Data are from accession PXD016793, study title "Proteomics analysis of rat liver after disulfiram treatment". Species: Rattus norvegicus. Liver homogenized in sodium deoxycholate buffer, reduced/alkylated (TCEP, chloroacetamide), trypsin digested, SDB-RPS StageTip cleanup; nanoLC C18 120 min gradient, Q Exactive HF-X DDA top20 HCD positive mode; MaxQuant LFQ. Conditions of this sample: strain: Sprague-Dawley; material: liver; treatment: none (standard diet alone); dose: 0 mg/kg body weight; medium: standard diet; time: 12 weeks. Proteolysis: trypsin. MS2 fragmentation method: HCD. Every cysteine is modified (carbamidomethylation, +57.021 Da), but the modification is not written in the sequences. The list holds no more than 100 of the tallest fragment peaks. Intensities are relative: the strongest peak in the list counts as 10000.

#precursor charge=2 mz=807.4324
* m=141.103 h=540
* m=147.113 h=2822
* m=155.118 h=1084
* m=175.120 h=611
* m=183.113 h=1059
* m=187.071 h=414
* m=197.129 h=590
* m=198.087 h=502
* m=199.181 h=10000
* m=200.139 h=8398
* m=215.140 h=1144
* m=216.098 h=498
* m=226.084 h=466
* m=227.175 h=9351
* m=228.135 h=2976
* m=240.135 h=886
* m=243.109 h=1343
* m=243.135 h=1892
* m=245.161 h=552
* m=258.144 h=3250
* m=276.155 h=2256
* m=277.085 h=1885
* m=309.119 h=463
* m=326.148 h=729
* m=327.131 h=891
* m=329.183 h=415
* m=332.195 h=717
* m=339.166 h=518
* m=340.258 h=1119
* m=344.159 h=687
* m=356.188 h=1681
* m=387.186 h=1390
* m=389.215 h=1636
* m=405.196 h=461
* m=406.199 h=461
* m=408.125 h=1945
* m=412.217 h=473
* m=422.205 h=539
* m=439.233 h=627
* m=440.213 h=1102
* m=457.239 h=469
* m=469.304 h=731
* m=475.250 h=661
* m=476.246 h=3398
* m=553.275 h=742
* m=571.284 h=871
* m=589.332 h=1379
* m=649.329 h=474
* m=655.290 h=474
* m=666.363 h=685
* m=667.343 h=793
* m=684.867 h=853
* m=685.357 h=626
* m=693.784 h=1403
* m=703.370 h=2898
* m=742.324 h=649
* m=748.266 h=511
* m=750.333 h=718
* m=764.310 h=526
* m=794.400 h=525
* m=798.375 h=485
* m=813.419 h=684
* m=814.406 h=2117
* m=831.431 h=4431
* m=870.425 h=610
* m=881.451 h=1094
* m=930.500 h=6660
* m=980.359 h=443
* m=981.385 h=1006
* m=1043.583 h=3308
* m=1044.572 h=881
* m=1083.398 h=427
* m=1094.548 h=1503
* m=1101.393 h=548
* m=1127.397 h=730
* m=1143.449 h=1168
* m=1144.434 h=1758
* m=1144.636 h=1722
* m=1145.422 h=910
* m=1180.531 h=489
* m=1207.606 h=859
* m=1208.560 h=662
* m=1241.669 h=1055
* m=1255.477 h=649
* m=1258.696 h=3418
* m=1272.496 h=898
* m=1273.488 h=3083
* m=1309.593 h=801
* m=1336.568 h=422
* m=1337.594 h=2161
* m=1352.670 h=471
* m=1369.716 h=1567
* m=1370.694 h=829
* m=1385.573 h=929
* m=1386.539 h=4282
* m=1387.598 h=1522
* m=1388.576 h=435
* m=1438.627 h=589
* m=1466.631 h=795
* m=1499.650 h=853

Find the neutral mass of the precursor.
Neutral mass: 1612.850 Da; formula: (m/z − 1.00728) × 2.

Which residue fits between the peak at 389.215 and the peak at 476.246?
Delta = 87.031; match: serine (S) (residue mass 87.032).

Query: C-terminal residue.
It is lysine (K).

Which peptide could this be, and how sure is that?
NIQNTLVQNLSGGQK
Match confidence: 99%
Lower-ranked matches: none found

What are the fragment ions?
m/z 147.113: y1+
m/z 197.129: int(TL-H2O)
m/z 198.087: int(NT-H2O)
m/z 200.139: a2+
m/z 215.140: int(TL)
m/z 216.098: int(NT)
m/z 228.135: b2+
m/z 243.109: int(QN)
m/z 258.144: y2-NH3+
m/z 326.148: int(QNT-H2O)
m/z 329.183: int(NTL)
m/z 332.195: y3+
m/z 339.166: b3-NH3+
m/z 344.159: int(QNT)
m/z 356.188: b3+
m/z 389.215: y4+
m/z 457.239: y9-NH3++
m/z 476.246: y5+
m/z 553.275: b5-H2O+
m/z 571.284: b5+
m/z 589.332: y6+
m/z 666.363: b6-H2O+
m/z 667.343: b6-NH3+
m/z 684.867: y13-H2O++
m/z 685.357: y7-H2O+
m/z 703.370: y7+
m/z 813.419: y8-H2O+
m/z 814.406: y8-NH3+
m/z 831.431: y8+
m/z 930.500: y9+
m/z 1043.583: y10+
m/z 1144.636: y11+
m/z 1369.716: y13-NH3+

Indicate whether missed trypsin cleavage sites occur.
Missed cleavages: none.

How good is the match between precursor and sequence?
Expected m/z 807.4339; deviation -1.9 ppm.